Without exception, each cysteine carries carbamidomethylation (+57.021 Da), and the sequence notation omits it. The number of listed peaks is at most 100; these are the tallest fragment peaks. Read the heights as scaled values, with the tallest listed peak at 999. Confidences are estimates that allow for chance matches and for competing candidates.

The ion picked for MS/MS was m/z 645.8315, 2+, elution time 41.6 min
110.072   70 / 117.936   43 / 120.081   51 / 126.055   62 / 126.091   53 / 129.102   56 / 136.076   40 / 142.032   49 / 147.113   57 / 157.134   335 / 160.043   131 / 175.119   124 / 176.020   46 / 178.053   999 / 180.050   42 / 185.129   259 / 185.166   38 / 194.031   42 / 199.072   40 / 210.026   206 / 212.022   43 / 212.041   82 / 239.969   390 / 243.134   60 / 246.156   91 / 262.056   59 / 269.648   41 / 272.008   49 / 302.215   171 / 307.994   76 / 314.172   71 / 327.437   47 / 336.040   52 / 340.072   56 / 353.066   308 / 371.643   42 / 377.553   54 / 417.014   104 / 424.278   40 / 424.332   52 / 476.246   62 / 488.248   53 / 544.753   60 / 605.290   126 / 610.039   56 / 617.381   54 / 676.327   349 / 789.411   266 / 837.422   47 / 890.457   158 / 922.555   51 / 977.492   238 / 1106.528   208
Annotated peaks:
157.134,a_2
175.119,y_1
185.129,b_2
246.156,y_2
314.172,b_3
476.246,y_4
605.290,y_5
676.327,y_6
789.411,y_7
890.457,y_8
977.492,y_9
1106.528,y_10
Top candidate: ALESTLAETEAR
Match probability: 0.99
Modifications: none; Chemical formula: C53H91N15O22; Precursor mass error: +1.7 ppm; Cleavages seen: 9 of 11; Protein: Keratin, type I cuticular Ha5 (KRT35, Q92764); Neutral mass: 1289.648 Da

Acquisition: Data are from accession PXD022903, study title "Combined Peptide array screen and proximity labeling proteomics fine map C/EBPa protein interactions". This one is from Homo sapiens. Experimental condition: strain: NB4; material: cells; genotype: BirA* ligase only (control); extract: neutravidin pulldown of biotinylated proteins; method: BioID, label-free DDA, Q Exactive HF-X. enzyme=trypsin. The technique used to fragment the peptides was HCD.